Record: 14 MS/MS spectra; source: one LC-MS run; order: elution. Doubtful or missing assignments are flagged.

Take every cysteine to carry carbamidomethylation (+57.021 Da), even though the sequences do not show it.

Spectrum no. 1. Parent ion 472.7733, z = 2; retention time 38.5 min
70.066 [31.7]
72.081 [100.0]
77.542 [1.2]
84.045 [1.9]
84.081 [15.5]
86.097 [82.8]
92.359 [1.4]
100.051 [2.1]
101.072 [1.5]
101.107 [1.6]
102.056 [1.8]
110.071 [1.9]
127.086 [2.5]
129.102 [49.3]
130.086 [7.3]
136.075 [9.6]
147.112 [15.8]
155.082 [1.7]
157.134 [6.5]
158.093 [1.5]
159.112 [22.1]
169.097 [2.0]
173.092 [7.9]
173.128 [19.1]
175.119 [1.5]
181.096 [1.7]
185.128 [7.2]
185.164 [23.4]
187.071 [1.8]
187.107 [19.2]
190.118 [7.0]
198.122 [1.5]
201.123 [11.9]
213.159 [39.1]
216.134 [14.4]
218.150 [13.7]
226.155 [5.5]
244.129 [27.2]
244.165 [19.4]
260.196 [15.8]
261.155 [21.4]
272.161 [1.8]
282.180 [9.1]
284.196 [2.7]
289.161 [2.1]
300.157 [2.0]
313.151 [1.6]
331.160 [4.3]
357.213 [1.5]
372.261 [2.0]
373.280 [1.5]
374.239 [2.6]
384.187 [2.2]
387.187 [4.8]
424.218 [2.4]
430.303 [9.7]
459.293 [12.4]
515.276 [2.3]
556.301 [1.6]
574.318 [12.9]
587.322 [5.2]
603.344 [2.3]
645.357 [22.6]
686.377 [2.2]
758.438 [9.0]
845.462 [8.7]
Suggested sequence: VSLADSKPK
Est. probability: 0.99
Other candidates: n/a
Molecular formula: C41H73N11O14
Share of listed intensity explained: 70%
Assigned peaks:
147.112	y1
244.165	y2
372.261	y3
459.293	y4
574.318	y5
645.357	y6
758.438	y7
845.462	y8
187.107	b2
129.102	y1-H2O
130.086	y1-NH3
226.155	y2-H2O
556.301	y5-H2O
169.097	b2-H2O
282.180	b3-H2O
159.112	a2
157.134	internal-LA-CO
173.128	internal-SL-CO
185.128	internal-LA
187.071	internal-AD
198.122	internal-SK-H2O
201.123	internal-SL
216.134	internal-SK
272.161	internal-SLA
300.157	internal-LAD
313.151	internal-DSK-H2O
331.160	internal-DSK
387.187	internal-SLAD
70.066	imm. P
72.081	imm. V
84.081	imm. K-NH3
86.097	imm. L/I
101.107	imm. K

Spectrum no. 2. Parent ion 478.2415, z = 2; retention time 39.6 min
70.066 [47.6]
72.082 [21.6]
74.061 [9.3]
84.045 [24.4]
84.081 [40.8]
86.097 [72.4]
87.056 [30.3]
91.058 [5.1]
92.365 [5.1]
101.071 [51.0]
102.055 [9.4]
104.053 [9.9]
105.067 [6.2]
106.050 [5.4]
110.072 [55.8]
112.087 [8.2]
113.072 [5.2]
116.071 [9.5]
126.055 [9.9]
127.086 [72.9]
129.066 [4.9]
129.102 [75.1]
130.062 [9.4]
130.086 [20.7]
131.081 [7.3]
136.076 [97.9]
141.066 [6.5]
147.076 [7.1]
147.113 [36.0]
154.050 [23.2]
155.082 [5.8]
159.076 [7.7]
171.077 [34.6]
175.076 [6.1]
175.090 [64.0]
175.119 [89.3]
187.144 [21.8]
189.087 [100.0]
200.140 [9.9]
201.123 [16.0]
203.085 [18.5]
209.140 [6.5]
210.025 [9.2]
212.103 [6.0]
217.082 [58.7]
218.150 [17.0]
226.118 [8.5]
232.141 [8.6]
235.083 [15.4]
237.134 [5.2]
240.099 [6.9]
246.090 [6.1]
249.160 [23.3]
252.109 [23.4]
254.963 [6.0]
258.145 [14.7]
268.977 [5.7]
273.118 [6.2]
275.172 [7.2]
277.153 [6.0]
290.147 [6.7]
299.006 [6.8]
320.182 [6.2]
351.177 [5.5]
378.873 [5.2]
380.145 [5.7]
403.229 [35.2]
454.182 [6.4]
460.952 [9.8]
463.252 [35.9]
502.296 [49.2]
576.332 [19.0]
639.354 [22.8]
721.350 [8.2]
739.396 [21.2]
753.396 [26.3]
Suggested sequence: AMNHVIDR
Est. probability: 0.95
Other candidates: n/a
Molecular formula: C39H66N14O12S
Share of listed intensity explained: 32%
Assigned peaks:
175.119	y1
290.147	y2
403.229	y3
502.296	y4
639.354	y5
320.182	y5^2
753.396	y6
203.085	b2
454.182	b4
273.118	y2-NH3
175.090	a2
351.177	internal-NHV
72.082	imm. V
86.097	imm. L/I
87.056	imm. N
104.053	imm. M
110.072	imm. H
112.087	imm. R-NH3
Probably mixed in: SEYISTQK/2 at m/z 478.24, with y1 147.113, b2 217.082, y2 275.172, b3 380.145, y4 463.252, y5 576.332, y6 739.396

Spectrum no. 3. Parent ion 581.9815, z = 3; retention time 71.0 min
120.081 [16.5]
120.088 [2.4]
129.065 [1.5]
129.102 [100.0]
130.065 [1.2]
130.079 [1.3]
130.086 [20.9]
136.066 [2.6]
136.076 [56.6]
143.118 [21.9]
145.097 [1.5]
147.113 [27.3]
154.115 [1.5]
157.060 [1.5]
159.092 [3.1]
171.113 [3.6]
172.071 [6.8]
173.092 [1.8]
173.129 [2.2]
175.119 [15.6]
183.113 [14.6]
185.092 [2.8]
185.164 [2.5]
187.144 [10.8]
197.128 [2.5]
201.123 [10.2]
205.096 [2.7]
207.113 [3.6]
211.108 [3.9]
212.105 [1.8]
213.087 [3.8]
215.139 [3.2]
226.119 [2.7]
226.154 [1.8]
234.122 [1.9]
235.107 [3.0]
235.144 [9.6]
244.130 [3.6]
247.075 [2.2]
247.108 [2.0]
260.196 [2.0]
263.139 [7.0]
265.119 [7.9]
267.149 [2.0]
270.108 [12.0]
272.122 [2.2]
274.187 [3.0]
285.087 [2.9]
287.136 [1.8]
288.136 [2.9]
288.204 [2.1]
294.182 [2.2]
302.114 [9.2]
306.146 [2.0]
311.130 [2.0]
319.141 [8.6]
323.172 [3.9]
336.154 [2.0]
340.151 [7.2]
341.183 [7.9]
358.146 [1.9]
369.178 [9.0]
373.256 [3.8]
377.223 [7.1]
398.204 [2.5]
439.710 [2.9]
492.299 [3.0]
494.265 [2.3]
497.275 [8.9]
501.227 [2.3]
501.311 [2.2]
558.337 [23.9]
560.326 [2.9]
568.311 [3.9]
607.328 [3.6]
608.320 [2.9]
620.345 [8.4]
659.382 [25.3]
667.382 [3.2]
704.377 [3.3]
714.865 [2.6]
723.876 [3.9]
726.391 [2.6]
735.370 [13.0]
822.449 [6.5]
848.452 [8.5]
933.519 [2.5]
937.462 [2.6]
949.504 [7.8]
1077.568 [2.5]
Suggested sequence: GIKPDGVQTIDKDMVK
Est. probability: 0.99
Other candidates: n/a
Molecular formula: C75H130N20O25S
Share of listed intensity explained: 41%
Assigned peaks:
147.113	y1
377.223	y3
620.345	y5
735.370	y6
848.452	y7
949.504	y8
1077.568	y9
171.113	b2
568.311	b6
667.382	b7
129.102	y1-H2O
130.086	y1-NH3
608.320	y11-H2O^2
714.865	y13-NH3^2
494.265	b5-NH3
143.118	a2
270.108	internal-PDG
341.183	internal-KPD
369.178	internal-PDGV
398.204	internal-KPDG

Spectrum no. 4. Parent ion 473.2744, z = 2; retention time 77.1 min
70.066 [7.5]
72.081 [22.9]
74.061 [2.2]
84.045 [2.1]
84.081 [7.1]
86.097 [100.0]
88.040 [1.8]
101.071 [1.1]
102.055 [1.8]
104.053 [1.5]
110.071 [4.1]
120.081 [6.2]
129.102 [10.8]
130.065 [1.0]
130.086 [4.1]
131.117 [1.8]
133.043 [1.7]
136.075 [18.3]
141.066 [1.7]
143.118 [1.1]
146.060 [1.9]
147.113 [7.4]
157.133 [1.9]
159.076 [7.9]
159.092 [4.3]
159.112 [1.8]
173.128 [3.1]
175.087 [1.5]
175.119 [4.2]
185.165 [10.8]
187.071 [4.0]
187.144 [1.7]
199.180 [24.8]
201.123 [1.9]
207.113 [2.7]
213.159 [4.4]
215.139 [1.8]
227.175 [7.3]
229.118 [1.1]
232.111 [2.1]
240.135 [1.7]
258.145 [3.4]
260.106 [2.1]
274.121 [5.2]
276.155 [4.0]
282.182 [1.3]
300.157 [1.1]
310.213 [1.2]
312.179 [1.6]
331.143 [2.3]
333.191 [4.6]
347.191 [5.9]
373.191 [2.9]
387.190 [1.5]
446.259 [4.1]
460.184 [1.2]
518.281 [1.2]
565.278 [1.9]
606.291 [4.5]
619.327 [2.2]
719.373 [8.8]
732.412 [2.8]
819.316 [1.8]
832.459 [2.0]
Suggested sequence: LLLCVAEK
Est. probability: 0.99
Other candidates: n/a
Molecular formula: C42H76N10O12S
Share of listed intensity explained: 66%
Assigned peaks:
147.113	y1
276.155	y2
347.191	y3
446.259	y4
606.291	y5
719.373	y6
832.459	y7
227.175	b2
129.102	y1-H2O
130.086	y1-NH3
258.145	y2-H2O
199.180	a2
232.111	internal-CV-CO
260.106	internal-CV
274.121	internal-LC
300.157	internal-VAE
331.143	internal-CVA
373.191	internal-LCV
460.184	internal-CVAE
72.081	imm. V
84.045	imm. E-H2O
84.081	imm. K-NH3
86.097	imm. L/I
102.055	imm. E
133.043	imm. C(cam)

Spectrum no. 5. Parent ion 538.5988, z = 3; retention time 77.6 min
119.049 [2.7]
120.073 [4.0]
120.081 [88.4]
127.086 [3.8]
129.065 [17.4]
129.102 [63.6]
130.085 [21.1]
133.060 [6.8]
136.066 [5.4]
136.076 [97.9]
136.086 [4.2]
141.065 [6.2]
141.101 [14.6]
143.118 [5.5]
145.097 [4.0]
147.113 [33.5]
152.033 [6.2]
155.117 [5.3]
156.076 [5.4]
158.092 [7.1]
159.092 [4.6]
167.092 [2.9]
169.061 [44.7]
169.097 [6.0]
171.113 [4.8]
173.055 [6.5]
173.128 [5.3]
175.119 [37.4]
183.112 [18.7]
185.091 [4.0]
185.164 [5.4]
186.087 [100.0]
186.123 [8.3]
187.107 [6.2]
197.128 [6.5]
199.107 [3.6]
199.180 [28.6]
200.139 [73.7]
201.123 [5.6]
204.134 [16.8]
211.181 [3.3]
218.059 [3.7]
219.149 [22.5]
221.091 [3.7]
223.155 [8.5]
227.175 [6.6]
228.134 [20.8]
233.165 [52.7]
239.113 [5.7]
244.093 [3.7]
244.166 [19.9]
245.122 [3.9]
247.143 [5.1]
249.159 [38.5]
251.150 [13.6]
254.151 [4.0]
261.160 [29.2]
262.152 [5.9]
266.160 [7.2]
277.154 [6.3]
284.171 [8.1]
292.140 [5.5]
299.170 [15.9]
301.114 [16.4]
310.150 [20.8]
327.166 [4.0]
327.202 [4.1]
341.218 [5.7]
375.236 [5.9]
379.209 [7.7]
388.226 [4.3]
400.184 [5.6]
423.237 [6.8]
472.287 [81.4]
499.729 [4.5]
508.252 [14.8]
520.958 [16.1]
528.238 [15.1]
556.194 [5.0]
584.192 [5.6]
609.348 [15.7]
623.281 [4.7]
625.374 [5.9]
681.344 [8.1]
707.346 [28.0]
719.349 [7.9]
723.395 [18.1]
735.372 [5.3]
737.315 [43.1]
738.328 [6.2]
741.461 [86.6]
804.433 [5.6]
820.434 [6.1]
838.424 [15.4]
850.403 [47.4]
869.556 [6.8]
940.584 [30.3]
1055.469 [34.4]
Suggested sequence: GQIFLGCDNHPLSR
Est. probability: 0.99
Other candidates: n/a
Molecular formula: C69H108N22O21S
Share of listed intensity explained: 31%
Assigned peaks:
175.119	y1
262.152	y2
375.236	y3
472.287	y4
609.348	y5
723.395	y6
838.424	y7
499.729	y8^2
1055.469	y9
528.238	y9^2
186.087	b2
299.170	b3
245.122	y2-NH3
228.134	y4-NH3^2
169.061	b2-NH3
158.092	a2
120.081	imm. F

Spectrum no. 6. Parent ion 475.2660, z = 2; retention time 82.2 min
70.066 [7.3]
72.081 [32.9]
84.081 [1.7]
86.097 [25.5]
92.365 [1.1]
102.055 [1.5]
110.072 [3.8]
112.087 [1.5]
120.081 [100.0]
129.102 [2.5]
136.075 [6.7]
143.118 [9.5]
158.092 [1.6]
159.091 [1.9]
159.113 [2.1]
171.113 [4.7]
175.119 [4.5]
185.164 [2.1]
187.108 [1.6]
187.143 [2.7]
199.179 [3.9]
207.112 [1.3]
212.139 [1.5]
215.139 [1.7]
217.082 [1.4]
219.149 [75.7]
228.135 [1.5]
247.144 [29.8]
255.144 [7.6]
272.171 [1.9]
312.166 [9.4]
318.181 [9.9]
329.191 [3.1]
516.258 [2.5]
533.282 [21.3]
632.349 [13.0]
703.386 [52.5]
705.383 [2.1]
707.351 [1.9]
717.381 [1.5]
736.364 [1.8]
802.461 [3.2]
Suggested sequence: FVAVGFGPR
Est. probability: 0.99
Other candidates: n/a
Molecular formula: C46H68N12O10
Share of listed intensity explained: 85%
Assigned peaks:
175.119	y1
272.171	y2
329.191	y3
533.282	y5
632.349	y6
703.386	y7
802.461	y8
247.144	b2
318.181	b3
158.092	y1-NH3
255.144	y2-NH3
312.166	y3-NH3
516.258	y5-NH3
219.149	a2
143.118	internal-VA-CO
171.113	internal-VA
228.135	internal-AVG
70.066	imm. P
72.081	imm. V
112.087	imm. R-NH3
120.081	imm. F

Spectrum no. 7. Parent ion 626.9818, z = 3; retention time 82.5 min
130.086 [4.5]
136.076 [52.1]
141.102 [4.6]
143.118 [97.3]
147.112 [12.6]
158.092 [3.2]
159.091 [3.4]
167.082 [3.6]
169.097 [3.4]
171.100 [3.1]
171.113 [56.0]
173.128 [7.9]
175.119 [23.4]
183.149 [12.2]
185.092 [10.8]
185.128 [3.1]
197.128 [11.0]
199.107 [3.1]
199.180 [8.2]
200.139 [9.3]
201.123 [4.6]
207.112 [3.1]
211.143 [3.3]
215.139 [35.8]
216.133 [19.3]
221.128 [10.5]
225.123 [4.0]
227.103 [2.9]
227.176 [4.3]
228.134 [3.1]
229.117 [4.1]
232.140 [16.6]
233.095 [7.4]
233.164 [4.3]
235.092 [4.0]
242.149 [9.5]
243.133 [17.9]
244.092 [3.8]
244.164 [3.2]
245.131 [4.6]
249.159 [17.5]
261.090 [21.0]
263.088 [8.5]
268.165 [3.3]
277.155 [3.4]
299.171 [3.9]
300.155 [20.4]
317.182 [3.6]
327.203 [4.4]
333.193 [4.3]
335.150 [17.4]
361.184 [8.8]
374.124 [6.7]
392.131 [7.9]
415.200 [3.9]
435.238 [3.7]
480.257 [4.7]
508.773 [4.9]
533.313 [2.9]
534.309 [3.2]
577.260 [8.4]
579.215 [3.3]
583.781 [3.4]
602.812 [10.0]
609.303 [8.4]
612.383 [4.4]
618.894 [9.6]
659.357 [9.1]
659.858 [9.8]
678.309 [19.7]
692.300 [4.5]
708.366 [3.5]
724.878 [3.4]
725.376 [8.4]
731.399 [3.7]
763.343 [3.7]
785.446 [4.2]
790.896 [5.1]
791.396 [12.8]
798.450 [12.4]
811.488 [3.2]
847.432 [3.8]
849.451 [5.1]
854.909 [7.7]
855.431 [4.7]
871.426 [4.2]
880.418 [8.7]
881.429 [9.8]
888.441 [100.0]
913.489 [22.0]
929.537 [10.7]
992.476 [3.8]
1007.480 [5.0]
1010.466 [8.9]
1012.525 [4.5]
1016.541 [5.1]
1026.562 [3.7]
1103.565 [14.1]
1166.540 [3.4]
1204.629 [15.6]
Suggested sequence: AVEMMLTSKPITSEEGR
Est. probability: 0.99
Other candidates: n/a
Molecular formula: C78H135N21O28S2
Share of listed intensity explained: 58%
Assigned peaks:
175.119	y1
232.140	y2
361.184	y3
577.260	y5
678.309	y6
791.396	y7
888.441	y8
1016.541	y9
508.773	y9^2
1103.565	y10
1204.629	y11
602.812	y11^2
659.357	y12^2
724.878	y13^2
854.909	y15^2
171.113	b2
300.155	b3
158.092	y1-NH3
871.426	y8-NH3
143.118	a2
183.149	internal-PI-CO
197.128	internal-LT-H2O
201.123	internal-VE-CO
211.143	internal-PI
215.139	internal-LT
216.133	internal-SK
229.117	internal-VE
233.095	internal-EM-CO
235.092	internal-MM-CO
245.131	internal-ML
261.090	internal-EM
263.088	internal-MM
299.171	internal-TSK-H2O
317.182	internal-TSK
392.131	internal-EMM
659.858	y12^2 M+1

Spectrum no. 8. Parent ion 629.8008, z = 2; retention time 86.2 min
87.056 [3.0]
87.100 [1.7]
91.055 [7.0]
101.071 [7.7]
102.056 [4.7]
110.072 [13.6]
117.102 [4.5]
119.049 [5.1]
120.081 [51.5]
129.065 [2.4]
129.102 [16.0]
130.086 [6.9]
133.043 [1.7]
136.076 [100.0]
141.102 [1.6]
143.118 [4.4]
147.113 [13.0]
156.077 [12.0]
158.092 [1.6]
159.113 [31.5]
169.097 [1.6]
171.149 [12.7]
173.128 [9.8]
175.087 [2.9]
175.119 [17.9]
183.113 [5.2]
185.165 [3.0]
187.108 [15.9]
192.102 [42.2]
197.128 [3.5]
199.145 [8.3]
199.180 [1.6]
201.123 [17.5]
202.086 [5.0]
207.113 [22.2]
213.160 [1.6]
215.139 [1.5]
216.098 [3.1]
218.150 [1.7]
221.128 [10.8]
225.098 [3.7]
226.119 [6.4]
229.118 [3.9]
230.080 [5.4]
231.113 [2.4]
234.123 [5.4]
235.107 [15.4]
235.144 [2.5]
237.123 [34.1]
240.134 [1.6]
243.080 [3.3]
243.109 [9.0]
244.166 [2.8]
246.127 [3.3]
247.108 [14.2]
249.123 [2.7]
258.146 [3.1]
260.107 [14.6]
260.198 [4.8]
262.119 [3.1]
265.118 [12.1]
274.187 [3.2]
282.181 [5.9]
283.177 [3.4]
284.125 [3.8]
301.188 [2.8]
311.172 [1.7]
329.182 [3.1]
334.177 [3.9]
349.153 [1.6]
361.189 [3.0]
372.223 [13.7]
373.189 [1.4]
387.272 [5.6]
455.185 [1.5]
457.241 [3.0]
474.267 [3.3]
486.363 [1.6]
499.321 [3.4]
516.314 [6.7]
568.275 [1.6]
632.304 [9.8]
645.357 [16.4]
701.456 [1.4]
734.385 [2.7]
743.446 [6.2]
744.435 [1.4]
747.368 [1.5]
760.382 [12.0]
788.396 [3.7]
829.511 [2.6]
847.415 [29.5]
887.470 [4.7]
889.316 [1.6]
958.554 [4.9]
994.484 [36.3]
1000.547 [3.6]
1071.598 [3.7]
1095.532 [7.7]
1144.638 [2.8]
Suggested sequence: YTFSDEELVR
Est. probability: 0.99
Other candidates: n/a
Molecular formula: C56H83N13O20
Share of listed intensity explained: 48%
Assigned peaks:
175.119	y1
274.187	y2
387.272	y3
516.314	y4
645.357	y5
760.382	y6
847.415	y7
994.484	y8
1095.532	y9
265.118	b2
158.092	y1-NH3
247.108	b2-H2O
237.123	a2
185.165	internal-LV-CO
207.113	internal-FS-CO
213.160	internal-LV
221.128	internal-TF-CO
231.113	internal-TF-H2O
235.107	internal-FS
249.123	internal-TF
102.056	imm. E
120.081	imm. F
136.076	imm. Y

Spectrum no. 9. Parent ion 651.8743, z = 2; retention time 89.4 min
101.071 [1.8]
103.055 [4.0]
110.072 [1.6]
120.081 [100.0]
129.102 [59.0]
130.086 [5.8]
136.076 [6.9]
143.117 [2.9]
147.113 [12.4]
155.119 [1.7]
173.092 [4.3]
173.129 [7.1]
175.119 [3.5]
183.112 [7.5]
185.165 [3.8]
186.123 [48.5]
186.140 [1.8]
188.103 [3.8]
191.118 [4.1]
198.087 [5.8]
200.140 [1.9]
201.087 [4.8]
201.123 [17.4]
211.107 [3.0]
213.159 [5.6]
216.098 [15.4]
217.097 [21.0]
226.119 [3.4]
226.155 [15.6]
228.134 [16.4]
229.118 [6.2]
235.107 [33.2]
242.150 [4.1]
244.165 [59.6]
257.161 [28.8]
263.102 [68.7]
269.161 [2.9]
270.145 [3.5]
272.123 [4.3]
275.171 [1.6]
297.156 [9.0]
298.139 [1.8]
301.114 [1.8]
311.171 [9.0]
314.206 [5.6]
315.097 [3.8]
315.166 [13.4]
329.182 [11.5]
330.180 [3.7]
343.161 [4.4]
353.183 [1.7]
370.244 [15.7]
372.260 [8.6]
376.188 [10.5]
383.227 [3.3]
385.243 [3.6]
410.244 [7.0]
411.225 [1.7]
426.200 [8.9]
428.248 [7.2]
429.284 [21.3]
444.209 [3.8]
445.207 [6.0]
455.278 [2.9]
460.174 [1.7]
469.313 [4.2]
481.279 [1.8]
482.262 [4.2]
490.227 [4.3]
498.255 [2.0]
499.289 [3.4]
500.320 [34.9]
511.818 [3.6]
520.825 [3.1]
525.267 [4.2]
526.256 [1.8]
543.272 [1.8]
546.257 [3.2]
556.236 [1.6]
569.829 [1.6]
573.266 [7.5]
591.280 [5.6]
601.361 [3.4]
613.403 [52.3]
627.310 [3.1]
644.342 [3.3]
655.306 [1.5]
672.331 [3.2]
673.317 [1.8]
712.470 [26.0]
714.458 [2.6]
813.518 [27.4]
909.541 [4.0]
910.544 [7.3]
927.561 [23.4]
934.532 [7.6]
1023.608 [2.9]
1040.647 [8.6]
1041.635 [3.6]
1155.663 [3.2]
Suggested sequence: FDLNTVIAGKPK
Est. probability: 0.99
Other candidates: n/a
Molecular formula: C60H99N15O17
Share of listed intensity explained: 84%
Assigned peaks:
147.113	y1
244.165	y2
372.260	y3
429.284	y4
500.320	y5
613.403	y6
712.470	y7
813.518	y8
927.561	y9
1040.647	y10
520.825	y10^2
1155.663	y11
263.102	b2
376.188	b3
490.227	b4
591.280	b5
129.102	y1-H2O
130.086	y1-NH3
226.155	y2-H2O
909.541	y9-H2O
910.544	y9-NH3
455.278	y9-H2O^2
1023.608	y10-NH3
511.818	y10-H2O^2
569.829	y11-NH3^2
573.266	b5-H2O
672.331	b6-H2O
673.317	b6-NH3
235.107	a2
173.129	internal-TV-CO
183.112	internal-TV-H2O
185.165	internal-VI-CO
186.123	internal-GK
188.103	internal-NT-CO
198.087	internal-NT-H2O
200.140	internal-LN-CO
201.123	internal-TV
213.159	internal-VI
216.098	internal-NT
228.134	internal-LN
229.118	internal-DL
242.150	internal-IAG
257.161	internal-AGK
297.156	internal-NTV-H2O
311.171	internal-LNT-H2O
314.206	internal-TVI
315.166	internal-NTV
329.182	internal-LNT
343.161	internal-DLN
370.244	internal-IAGK
385.243	internal-TVIA
428.248	internal-LNTV
444.209	internal-DLNT
120.081	imm. F

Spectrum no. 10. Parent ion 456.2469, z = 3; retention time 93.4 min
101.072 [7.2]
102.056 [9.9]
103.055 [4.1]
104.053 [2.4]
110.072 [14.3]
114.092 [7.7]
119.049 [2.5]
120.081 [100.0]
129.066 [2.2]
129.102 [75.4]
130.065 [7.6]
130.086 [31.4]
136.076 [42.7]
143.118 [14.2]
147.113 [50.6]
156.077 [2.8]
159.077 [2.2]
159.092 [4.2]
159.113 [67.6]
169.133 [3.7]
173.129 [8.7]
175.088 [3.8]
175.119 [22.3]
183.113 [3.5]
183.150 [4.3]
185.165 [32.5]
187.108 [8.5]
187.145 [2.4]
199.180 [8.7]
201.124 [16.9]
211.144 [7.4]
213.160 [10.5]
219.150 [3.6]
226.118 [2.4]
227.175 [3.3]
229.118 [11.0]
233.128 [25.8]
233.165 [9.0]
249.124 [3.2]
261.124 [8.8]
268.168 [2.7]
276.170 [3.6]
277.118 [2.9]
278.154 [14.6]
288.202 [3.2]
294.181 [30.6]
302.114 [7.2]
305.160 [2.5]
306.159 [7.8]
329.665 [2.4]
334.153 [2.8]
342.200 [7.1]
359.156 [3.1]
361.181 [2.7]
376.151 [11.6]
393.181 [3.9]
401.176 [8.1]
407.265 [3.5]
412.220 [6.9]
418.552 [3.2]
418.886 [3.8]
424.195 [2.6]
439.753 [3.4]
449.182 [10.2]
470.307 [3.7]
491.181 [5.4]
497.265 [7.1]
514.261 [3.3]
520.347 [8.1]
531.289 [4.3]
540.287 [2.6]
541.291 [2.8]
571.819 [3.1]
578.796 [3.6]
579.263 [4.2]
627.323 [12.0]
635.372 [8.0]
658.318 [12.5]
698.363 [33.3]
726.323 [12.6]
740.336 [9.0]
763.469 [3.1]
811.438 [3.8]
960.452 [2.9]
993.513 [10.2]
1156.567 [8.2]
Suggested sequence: LPYDDKDLLFK
Est. probability: 0.99
Other candidates: n/a
Molecular formula: C65H99N13O19
Share of listed intensity explained: 45%
Protein: Fungal lipase-type domain-containing protein (LOC100795779, C6TNI2)
Residues: 368-378
Protein's organism: Glycine max
Assigned peaks:
147.113	y1
294.181	y2
407.265	y3
520.347	y4
635.372	y5
763.469	y6
439.753	y7^2
993.513	y8
497.265	y8^2
578.796	y9^2
627.323	y10^2
418.552	y10^3
211.144	b2
424.195	b7^2
129.102	y1-H2O
130.086	y1-NH3
276.170	y2-H2O
183.150	a2
342.200	internal-DLL
359.156	internal-DDK
376.151	internal-PYD
120.081	imm. F
136.076	imm. Y
418.886	y10^3 M+1

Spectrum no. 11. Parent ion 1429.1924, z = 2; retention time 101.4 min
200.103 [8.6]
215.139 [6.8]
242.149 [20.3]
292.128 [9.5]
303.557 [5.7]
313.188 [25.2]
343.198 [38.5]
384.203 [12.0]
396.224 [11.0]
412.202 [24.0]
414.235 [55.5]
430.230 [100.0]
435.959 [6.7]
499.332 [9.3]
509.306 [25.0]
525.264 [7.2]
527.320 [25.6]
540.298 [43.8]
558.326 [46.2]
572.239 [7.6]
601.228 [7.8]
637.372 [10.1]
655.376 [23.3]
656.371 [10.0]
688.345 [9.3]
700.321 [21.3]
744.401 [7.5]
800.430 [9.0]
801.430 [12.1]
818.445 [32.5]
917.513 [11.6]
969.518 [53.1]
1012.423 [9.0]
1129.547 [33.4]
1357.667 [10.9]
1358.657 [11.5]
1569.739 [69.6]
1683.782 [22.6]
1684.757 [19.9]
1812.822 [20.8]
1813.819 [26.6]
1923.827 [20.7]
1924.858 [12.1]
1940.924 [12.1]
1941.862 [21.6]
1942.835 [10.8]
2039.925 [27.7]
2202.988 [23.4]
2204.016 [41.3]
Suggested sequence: TLQALQYVQENPDEVCPAGWKPGEK
Est. probability: 0.99
Other candidates: n/a
Molecular formula: C126H193N33O41S
Share of listed intensity explained: 73%
Assigned peaks:
430.230	y4
558.326	y5
744.401	y6
801.430	y7
969.518	y9
1129.547	y10
1357.667	y12
1569.739	y14
1683.782	y15
1812.822	y16
215.139	b2
343.198	b3
414.235	b4
527.320	b5
655.376	b6
818.445	b7
917.513	b8
396.224	b4-H2O
509.306	b5-H2O
637.372	b6-H2O
800.430	b7-H2O
200.103	internal-QA
242.149	internal-LQ
292.128	internal-QY
313.188	internal-LQA
412.202	internal-PAGW
540.298	internal-PAGWK
601.228	internal-PDEVC
1813.819	y16 M+1

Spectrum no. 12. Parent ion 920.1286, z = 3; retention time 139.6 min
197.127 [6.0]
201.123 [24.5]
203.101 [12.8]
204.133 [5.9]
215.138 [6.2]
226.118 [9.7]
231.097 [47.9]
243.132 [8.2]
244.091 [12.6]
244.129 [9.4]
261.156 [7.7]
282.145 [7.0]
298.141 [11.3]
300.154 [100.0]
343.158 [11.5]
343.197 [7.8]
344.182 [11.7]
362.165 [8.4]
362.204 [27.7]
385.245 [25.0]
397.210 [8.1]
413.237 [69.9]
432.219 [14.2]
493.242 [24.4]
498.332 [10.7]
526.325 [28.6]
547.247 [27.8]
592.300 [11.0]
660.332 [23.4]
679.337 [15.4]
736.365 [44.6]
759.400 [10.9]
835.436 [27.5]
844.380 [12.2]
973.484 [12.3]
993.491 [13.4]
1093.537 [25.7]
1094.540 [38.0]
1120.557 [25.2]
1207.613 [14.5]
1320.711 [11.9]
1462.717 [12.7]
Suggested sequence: TVWGNPAEVGSVVGGEVFDVVLDNNGK
Est. probability: 0.90
Other candidates: n/a
Molecular formula: C122H188N32O41
Share of listed intensity explained: 41%
Assigned peaks:
204.133	y2
432.219	y4
547.247	y5
660.332	y6
759.400	y7
973.484	y9
1120.557	y10
1462.717	y14
201.123	b2
993.491	b10-H2O
226.118	internal-VGS-H2O
244.091	internal-GGE
244.129	internal-VGS
282.145	internal-AEV-H2O
298.141	internal-PAE
300.154	internal-AEV
343.158	internal-LDN
343.197	internal-VGSV
397.210	internal-PAEV

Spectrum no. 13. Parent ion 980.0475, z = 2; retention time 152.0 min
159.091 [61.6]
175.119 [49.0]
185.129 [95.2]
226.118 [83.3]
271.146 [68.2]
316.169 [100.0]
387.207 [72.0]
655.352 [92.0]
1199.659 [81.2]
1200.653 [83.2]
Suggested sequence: LAMLAFLGFIVQHNVTGK
Est. probability: 0.60
Other candidates: n/a
Assigned peaks:
655.352	y6
1199.659	y11
185.129	b2
316.169	b3
387.207	internal-AMLA
1200.653	y11 M+1

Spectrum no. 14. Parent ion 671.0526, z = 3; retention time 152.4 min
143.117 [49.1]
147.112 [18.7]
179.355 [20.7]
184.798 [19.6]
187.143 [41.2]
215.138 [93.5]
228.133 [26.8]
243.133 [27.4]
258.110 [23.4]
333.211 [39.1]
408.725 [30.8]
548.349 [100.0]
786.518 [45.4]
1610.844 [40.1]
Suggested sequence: AVGLSQEAVQELLQVLSVK
Est. probability: 0.60
Other candidates: n/a
Assigned peaks:
147.112	y1
333.211	y3
786.518	y7
228.133	b3
215.138	y4-NH3^2
143.117	a2
243.133	internal-EL
258.110	internal-QE

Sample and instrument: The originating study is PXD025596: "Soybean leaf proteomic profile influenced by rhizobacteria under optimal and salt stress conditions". Material from Glycine max was analysed. Recorded for this sample: material: leaf; setting: growth chamber, vermiculite; time: 28 days after planting. Proteolysis was carried out with trypsin. MS used: Q Exactive HF.